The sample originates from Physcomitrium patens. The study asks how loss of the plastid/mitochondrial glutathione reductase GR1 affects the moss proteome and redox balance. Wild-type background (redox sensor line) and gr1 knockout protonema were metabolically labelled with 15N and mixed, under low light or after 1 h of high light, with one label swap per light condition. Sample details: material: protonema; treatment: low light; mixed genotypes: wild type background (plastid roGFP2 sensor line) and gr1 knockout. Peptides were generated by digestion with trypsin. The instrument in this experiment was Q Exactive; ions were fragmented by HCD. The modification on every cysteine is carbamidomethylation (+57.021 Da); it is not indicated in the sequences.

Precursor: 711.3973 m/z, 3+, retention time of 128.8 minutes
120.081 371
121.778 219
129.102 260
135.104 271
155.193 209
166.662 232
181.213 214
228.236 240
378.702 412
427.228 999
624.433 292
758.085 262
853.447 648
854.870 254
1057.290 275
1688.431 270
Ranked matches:
1. SKPLVIENVEVAPPQAGEVR | 0.60
Neutral mass: 2131.170 Da
Annotated peaks:
y7^2	378.702
y8	853.447
y8^2	427.228